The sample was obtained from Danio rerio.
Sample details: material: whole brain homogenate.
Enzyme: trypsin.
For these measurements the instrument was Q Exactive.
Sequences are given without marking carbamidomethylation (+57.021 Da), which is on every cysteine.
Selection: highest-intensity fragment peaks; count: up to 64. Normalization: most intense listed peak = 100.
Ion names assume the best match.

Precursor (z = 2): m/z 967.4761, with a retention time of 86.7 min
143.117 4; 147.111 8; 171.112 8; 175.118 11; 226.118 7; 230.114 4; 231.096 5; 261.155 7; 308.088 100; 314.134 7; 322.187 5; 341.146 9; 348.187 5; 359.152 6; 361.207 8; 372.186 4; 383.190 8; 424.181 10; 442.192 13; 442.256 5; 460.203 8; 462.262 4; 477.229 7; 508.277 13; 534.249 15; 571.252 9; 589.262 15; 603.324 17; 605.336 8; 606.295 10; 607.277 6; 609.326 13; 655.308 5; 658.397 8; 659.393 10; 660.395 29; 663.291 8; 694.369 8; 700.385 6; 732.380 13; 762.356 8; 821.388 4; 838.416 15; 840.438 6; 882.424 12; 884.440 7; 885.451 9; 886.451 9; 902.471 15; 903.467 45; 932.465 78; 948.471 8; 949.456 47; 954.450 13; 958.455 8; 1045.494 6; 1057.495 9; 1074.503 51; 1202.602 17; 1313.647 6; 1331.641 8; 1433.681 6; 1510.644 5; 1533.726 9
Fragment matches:
ion	m/z
y1 +K	147.111
y2 +N	261.155
y4 +SE	477.229
y5 +G	534.249
y6 +E	663.291
y7 +V	762.356
y10 +PSQ	1074.503
y11 +K	1202.602
y12 +E	1331.641
y14 +TT	1533.726
y16^2 +TE	882.424
b2 +AV	171.112
y3-18	372.186
y4-17	460.203
b4-18	383.190
a2	143.117
parent-18^2	958.455
Candidate sequences:
#1 AVTETTEKPSQVEGSENK 99%
Modifications: none | Formula: C79H132N22O34 | Intensity explained: 23% | Bond coverage: 11 of 17 | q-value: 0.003